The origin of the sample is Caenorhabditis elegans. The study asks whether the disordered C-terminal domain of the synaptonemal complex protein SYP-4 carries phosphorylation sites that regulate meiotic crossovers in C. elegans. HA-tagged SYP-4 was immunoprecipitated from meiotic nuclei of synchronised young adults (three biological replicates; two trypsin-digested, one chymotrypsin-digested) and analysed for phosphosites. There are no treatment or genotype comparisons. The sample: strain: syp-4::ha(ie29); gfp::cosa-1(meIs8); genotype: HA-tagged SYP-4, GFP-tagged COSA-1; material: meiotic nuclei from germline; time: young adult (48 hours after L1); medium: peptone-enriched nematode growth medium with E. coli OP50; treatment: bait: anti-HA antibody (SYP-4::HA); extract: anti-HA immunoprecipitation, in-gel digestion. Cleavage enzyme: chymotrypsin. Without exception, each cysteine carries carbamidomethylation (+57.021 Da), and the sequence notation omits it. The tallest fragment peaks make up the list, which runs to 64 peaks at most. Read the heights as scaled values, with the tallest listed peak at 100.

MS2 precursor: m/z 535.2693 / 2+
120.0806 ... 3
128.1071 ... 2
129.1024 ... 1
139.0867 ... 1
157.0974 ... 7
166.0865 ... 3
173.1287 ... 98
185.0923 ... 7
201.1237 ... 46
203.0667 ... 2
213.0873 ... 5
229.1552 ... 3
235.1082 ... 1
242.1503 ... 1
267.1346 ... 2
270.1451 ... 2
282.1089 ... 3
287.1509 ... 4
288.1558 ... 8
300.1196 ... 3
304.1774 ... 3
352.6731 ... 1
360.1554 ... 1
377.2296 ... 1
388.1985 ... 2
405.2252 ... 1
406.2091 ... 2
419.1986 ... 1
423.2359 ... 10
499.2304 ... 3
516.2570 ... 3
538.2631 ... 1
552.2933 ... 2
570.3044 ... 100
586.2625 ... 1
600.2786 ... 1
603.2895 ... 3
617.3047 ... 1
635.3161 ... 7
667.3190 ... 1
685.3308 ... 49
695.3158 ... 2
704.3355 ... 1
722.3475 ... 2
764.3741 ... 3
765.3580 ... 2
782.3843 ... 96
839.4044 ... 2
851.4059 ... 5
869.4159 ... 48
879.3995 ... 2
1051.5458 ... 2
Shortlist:
1. SLSPDFRTF 0.99
Mods: none
Explained intensity: 92%
Backbone bonds with an ion: 7 of 8
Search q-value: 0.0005
From protein: Guanine nucleotide-binding protein subunit beta-1 (gpb-1, P17343)
Stretches of unproven order: S1-L2
Annotated peaks:
* 166.09 = y1+
* 267.13 = y2+
* 423.24 = y3+
* 570.30 = y4+
* 685.33 = y5+
* 782.38 = y6+
* 869.42 = y7+
* 201.12 = b2+
* 288.16 = b3+
* 405.23 = y3-H2O+
* 406.21 = y3-NH3+
* 552.29 = y4-H2O+
* 667.32 = y5-H2O+
* 764.37 = y6-H2O+
* 765.36 = y6-NH3+
* 851.41 = y7-H2O+
* 270.15 = b3-H2O+
* 173.13 = a2+
* 157.10 = internal SP-CO
* 185.09 = internal SP
* 213.09 = internal PD
* 282.11 = internal SPD-H2O
* 300.12 = internal SPD
* 304.18 = internal FR
* 360.16 = internal PDF
* 516.26 = internal PDFR
* 617.30 = internal PDFRT
* 120.08 = imm. F